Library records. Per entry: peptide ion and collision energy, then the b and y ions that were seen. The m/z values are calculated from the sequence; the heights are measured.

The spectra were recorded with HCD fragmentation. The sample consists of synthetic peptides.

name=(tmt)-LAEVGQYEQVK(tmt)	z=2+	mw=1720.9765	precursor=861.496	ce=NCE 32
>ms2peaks
- 343.254|70.0 b1
- 376.276|93.0 y1
- 414.291|41.0 b2
- 475.344|35.0 y2
- 543.334|100.0 b3
- 603.403|34.0 y3
- 642.402|51.0 b4
- 699.424|20.0 b5
- 732.445|26.0 y4
- 827.482|37.0 b6
- 895.509|27.0 y5
- 990.546|19.0 b7
- 1023.567|12.0 y6
- 1080.589|62.0 y7
- 1119.588|26.0 b8
- 1179.657|32.0 y8
- 1247.647|28.0 b9
- 1308.700|19.0 y9
- 1346.715|20.0 b10
- 1379.737|38.0 y10

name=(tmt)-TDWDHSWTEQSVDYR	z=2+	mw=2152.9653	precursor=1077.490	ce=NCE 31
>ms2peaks
- 175.119|8.0 y1
- 331.218|5.0 b1
- 338.182|100.0 y2
- 446.245|34.0 b2
- 453.209|3.0 y3
- 552.278|2.0 y4
- 632.324|5.0 b3
- 639.310|3.0 y5
- 694.309|2.0 b9++
- 747.351|53.0 b4
- 758.339|3.0 b10++
- 767.368|8.0 y6
- 801.855|2.0 b11++
- 884.410|10.0 b5
- 896.411|3.0 y7
- 908.902|4.0 b13++
- 971.442|7.0 b6
- 990.434|1.0 b14++
- 997.458|4.0 y8
- 1157.521|3.0 b7
- 1183.538|5.0 y9
- 1258.569|1.0 b8
- 1270.570|6.0 y10
- 1407.629|14.0 y11
- 1522.656|2.0 y12
- 1708.735|1.0 y13
- 1816.798|2.0 b13

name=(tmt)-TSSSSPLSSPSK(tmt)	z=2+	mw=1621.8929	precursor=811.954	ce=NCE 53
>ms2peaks
- 331.218|100.0 b1
- 376.276|70.0 y1
- 418.250|74.0 b2
- 463.308|25.0 y2
- 505.282|72.0 b3
- 560.361|54.0 y3
- 592.314|61.0 b4
- 647.393|14.0 y4
- 679.346|45.0 b5
- 734.425|9.0 y5
- 776.399|3.0 b6
- 847.509|2.0 y6
- 889.483|6.0 b7
- 944.561|3.0 y7
- 976.515|2.0 b8

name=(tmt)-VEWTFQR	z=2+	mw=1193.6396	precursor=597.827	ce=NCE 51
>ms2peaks
- 175.119|68.0 y1
- 303.178|9.0 y2
- 329.239|48.0 b1
- 450.246|7.0 y3
- 458.281|100.0 b2
- 551.294|4.0 y4
- 644.361|22.0 b3
- 737.373|5.0 y5
- 745.408|4.0 b4
- 866.416|2.0 y6

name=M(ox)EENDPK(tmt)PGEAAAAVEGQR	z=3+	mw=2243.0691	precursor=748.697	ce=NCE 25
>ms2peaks
- 175.119|4.0 y1
- 277.085|20.0 b2
- 360.199|6.7 y3
- 406.128|14.7 b3
- 489.242|9.3 y4
- 520.171|6.7 b4
- 545.258|33.3 b7++
- 578.291|37.3 y12++
- 588.310|10.7 y5
- 593.784|2.7 b8++
- 635.198|26.7 b5
- 659.347|16.0 y6
- 686.816|6.7 b10++
- 722.335|14.7 b11++
- 730.384|21.3 y7
- 756.920|6.7 y13++
- 757.853|9.3 b12++
- 793.372|8.0 b13++
- 801.421|16.0 y8
- 805.447|100.0 y14++
- 828.890|4.0 b14++
- 862.960|14.7 y15++
- 872.458|18.7 y9
- 878.425|2.7 b15++
- 919.982|20.0 y16++
- 984.503|18.7 y17++
- 1001.501|2.7 y10
- 1049.024|4.0 y18++
- 1058.522|5.3 y11
- 1089.508|17.3 b7
- 1155.575|48.0 y12

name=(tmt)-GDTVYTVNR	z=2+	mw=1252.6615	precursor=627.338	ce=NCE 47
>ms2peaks
- 175.119|94.0 y1
- 287.192|13.0 b1
- 289.162|17.0 y2
- 388.230|13.0 y3
- 402.219|77.0 b2
- 489.278|11.0 y4
- 503.266|95.0 b3
- 602.335|100.0 b4
- 652.341|9.0 y5
- 751.410|5.0 y6
- 765.398|37.0 b5
- 852.457|21.0 y7
- 866.446|9.0 b6
- 967.484|2.0 y8
- 1079.557|4.0 b8

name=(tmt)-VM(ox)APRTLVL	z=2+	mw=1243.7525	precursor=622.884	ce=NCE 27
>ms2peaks
- 132.102|3.0 y1
- 231.170|18.0 y2
- 329.239|54.0 b1
- 400.736|25.0 b5++
- 451.260|9.0 b6++
- 476.274|10.0 b2
- 507.802|23.0 b7++
- 547.311|11.0 b3
- 557.336|100.0 b8++
- 698.456|9.0 y6
- 769.493|5.0 y7
- 916.528|15.0 y8

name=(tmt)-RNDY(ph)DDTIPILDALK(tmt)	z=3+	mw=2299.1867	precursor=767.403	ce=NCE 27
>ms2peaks
- 376.276|58.0 y1
- 489.360|32.0 y2
- 499.826|100.0 y7++
- 544.716|21.0 b6++
- 560.397|23.0 y3
- 595.240|37.0 b7++
- 651.782|78.0 b8++
- 675.424|39.0 y4
- 700.308|13.0 b9++
- 756.850|35.0 b10++
- 788.508|39.0 y5
- 813.392|18.0 b11++
- 870.906|24.0 b12++
- 901.592|10.0 y6
- 906.424|14.0 b13++
- 998.645|66.0 y7
- 1302.557|42.0 b8

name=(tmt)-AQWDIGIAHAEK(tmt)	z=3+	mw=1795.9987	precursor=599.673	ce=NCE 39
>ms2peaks
- 301.207|13.0 b1
- 357.211|42.0 y4++
- 376.276|37.0 y1
- 392.729|10.0 y5++
- 429.266|27.0 b2
- 449.271|1.0 y6++
- 477.782|3.0 y7++
- 505.318|54.0 y2
- 534.324|4.0 y8++
- 576.355|100.0 y3
- 611.333|2.0 b9++
- 615.345|8.0 b3
- 713.414|26.0 y4
- 730.372|68.0 b4
- 784.451|16.0 y5
- 843.456|11.0 b5
- 897.536|1.0 y6
- 900.478|51.0 b6
- 954.557|4.0 y7
- 1013.562|13.0 b7
- 1084.599|11.0 b8

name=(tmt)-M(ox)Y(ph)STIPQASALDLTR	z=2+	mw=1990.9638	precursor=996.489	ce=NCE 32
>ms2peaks
- 175.119|18.0 y1
- 276.167|6.0 y2
- 377.206|8.0 b1
- 389.251|53.0 y3
- 504.278|10.0 y4
- 617.362|5.0 y5
- 620.235|5.0 b2
- 688.399|8.0 y6
- 707.267|2.0 b3
- 775.431|9.0 y7
- 808.315|9.0 b4
- 846.468|10.0 y8
- 921.399|36.0 b5
- 1071.579|100.0 y10
- 1146.510|2.0 b7
- 1184.663|10.0 y11
- 1217.547|2.0 b8
- 1285.711|8.0 y12
- 1372.743|6.0 y13
- 1488.701|2.0 b11
- 1603.728|4.0 b12
- 1615.773|5.0 y14

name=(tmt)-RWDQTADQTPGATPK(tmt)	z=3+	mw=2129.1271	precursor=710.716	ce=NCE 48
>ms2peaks
- 193.639|15.0 b1++
- 237.168|6.0 y2++
- 286.679|4.0 b2++
- 344.192|96.0 b3++
- 376.276|75.0 y1
- 386.271|32.0 b1
- 408.222|9.0 b4++
- 458.746|8.0 b5++
- 473.328|100.0 y2
- 494.264|3.0 b6++
- 551.778|6.0 b7++
- 572.351|9.0 b2
- 574.376|5.0 y3
- 687.378|39.0 b3
- 702.435|4.0 y5
- 815.436|3.0 b4
- 916.484|3.0 b5
- 987.521|4.0 b6
- 1102.548|5.0 b7

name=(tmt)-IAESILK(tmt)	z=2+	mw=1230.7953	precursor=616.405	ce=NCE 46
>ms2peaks
- 343.254|95.0 b1
- 376.276|87.0 y1
- 414.291|59.0 b2
- 489.360|61.0 y2
- 543.334|87.0 b3
- 602.444|8.0 y3
- 630.366|100.0 b4
- 689.476|23.0 y4
- 743.450|24.0 b5
- 818.518|8.0 y5
- 856.534|7.0 b6
- 889.556|18.0 y6